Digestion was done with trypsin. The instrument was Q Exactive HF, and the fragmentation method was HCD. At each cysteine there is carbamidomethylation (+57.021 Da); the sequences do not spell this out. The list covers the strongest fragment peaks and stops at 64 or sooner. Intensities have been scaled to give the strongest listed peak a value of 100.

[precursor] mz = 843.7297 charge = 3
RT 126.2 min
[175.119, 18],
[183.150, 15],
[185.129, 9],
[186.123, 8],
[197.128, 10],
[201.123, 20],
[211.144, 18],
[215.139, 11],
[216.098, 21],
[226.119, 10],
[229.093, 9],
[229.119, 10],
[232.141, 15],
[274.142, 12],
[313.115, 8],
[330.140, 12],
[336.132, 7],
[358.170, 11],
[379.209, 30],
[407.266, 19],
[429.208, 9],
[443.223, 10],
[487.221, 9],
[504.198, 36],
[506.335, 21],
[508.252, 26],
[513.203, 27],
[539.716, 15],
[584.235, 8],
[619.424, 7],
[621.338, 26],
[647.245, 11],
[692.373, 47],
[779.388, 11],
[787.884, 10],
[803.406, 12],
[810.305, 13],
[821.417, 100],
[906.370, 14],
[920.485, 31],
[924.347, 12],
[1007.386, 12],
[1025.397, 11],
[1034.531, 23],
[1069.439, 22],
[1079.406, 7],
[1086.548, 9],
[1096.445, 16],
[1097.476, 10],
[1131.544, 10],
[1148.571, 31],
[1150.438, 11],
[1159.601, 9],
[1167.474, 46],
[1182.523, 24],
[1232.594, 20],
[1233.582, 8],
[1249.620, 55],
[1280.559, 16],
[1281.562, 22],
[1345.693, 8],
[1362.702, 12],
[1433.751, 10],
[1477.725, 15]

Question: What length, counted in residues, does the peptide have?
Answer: Peptide length = 22 residues.

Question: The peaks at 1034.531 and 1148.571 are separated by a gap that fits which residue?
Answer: The gap comes to 114.040. The residue that fits is asparagine (N), residue mass 114.043.

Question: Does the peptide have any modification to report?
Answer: No, there is none to report.

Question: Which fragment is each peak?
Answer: 821.417 y7, 1249.620 y11, 692.373 y6, 1167.474 b10, 504.198 b8-H2O²⁺, 920.485 y8, 1148.571 y10, 379.209 y3, 513.203 b8²⁺, 621.338 y5, 508.252 y4, 1034.531 y9, 1281.562 b11 M+1, 216.098 NT internal, 1232.594 y11-NH3, 201.123 VE-CO internal, 175.119 y1, 1280.559 b11, 1096.445 b9, 232.141 y2, 539.716 b9-H2O²⁺, 810.305 b6, 330.140 TNN internal, 924.347 b7, 1362.702 y12, 1007.386 b8-H2O, 1150.438 b10-NH3, 647.245 b5, 1025.397 b8, 358.170 b3, 215.139 IT internal, 1131.544 y10-NH3, 229.119 VE internal, 197.128 IT-H2O internal, 1433.751 y13, 226.119 b2-NH3, 443.223 ITNN internal, 185.129 AI internal, 429.208 TNNV internal, 487.221 b4, 229.093 NN internal, 584.235 b10²⁺, 1079.406 b9-NH3

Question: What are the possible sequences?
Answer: KNDECYNTAAITNNVEALEFGR (very strong)

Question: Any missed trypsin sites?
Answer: 1, located after K1.